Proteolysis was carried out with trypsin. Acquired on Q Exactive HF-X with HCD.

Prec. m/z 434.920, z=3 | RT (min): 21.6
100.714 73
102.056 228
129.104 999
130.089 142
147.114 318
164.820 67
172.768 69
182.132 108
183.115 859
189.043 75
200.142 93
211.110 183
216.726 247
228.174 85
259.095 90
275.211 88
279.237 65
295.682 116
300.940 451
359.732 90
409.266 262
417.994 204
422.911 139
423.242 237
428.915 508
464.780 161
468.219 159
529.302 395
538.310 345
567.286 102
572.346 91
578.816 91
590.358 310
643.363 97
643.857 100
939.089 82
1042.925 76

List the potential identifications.
1. QVEEVKSEVKK	0.99

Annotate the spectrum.
147.114  y1
275.211  y2
590.358  y5
295.682  y5^2
359.732  y6^2
409.266  y7^2
538.310  y9^2
578.816  b10^2
129.104  y1-H2O
130.089  y1-NH3
572.346  y5-H2O
464.780  y8-H2O^2
529.302  y9-H2O^2
211.110  b2-NH3
468.219  b4-H2O
567.286  b5-H2O
200.142  a2
428.915  parent-H2O^3
228.174  internal-VK
259.095  internal-EE
102.056  imm E

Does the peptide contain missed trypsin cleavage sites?
2; cleavage was missed after K6 and K10.